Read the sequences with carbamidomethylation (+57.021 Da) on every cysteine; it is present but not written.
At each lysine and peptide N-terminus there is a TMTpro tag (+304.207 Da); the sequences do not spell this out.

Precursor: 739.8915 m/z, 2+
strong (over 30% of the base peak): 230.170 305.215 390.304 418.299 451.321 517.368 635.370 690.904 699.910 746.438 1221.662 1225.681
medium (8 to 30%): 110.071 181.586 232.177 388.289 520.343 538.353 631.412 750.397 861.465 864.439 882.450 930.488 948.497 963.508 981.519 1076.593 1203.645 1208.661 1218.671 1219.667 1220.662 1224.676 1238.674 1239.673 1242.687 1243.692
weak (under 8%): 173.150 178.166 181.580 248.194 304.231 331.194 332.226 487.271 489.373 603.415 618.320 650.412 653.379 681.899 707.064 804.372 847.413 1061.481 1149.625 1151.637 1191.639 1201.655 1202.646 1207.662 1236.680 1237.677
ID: IVNDDS(+79.97)K (99%)
Molecular formula: C48[13C]14H106N11[15N]4O23P | Matched intensity: 54% | Bonds covered: 6 of 6 | Precursor neutral mass: 1477.768 Da
Fragment assignments: 418.299 -> b1; 690.904 -> p-H3PO4++; 305.215 -> intact tag; 390.304 -> a1; 451.321 -> y1; 635.370 -> y3-H3PO4; 746.438 -> b4; 517.368 -> b2; 861.465 -> b5; 963.508 -> y6-H3PO4; 520.343 -> y2-H3PO4; 864.439 -> y5-H3PO4; 631.412 -> b3; 750.397 -> y4-H3PO4; 930.488 -> b6-H3PO4; 618.320 -> y2; 489.373 -> a2; 603.415 -> a3; 1061.481 -> y6

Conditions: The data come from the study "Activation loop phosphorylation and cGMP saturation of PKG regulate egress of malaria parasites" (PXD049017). The analysed material came from Plasmodium falciparum 3D7. Sample details: strain: 3D7; material: schizonts; treatment: compound 2 for 2 h then washout for 15 min; extract: phosphopeptides (SMOAC TiO2 and Fe-NTA), high pH reversed-phase fraction; tmt mix: PKG-GFP control, pkg T695A and pkg T695E lines (rapamycin treated), 3 biological x 2 technical replicates; fraction: 4. Proteins were proteolysed with trypsin. Setup: Orbitrap Eclipse, HCD.